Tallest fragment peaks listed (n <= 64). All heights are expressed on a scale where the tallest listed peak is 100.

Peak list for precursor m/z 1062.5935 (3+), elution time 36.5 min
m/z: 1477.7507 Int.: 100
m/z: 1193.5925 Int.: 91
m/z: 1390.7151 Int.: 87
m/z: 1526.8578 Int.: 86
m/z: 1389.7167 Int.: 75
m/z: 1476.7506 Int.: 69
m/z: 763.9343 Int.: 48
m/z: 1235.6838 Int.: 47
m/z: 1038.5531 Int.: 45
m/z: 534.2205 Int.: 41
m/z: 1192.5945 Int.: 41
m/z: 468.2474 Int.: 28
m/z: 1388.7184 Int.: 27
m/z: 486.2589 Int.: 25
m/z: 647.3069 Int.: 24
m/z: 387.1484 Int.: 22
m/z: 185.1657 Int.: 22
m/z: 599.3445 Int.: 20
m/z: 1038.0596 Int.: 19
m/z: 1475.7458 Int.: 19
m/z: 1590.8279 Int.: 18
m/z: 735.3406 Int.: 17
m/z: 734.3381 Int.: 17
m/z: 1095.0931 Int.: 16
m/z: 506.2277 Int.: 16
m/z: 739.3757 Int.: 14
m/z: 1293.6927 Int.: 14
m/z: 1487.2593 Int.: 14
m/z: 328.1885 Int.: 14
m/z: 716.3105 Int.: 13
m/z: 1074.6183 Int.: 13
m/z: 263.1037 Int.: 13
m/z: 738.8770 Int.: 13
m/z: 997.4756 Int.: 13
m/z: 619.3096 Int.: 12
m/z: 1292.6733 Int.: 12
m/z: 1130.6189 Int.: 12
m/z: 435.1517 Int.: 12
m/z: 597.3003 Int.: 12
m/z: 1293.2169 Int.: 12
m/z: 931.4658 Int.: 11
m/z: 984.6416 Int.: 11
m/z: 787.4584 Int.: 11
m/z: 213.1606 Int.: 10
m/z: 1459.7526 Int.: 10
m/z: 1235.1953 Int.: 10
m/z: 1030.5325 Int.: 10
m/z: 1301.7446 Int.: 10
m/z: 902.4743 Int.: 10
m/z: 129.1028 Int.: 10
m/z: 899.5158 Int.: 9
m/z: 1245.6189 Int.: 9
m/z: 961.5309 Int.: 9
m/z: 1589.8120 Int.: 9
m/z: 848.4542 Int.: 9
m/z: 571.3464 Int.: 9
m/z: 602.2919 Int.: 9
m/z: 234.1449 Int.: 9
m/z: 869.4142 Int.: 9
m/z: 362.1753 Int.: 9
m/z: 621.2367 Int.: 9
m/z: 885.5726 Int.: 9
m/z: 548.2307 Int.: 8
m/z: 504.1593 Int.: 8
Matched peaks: {"129.10": "y1-H2O+"}
Plausible peptides: {"MLIEVAKTQEKEVGDGTTTAVVVAGELLRK": "60%"}
Probable co-eluting peptide: LVDSGEDPLALPNLKYTLNTQDSQALNVR [z=3] - b2+ 213.16, b3+ 328.19, b7+ 716.31, y8+ 902.47, y9+ 1030.53, y11+ 1245.62, y13+ 1459.75

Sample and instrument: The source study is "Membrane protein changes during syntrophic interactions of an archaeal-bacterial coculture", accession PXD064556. Species listed for the study: Nitratidesulfovibrio vulgaris str. Hildenborough and Methanococcus maripaludis S2. Sample details: material: whole cells; medium: CCMA medium, anaerobic, 37 °C; time: stationary phase. Proteins were digested with trypsin. The measurements used Orbitrap Exploris 480 as the mass spectrometer and HCD for fragmentation.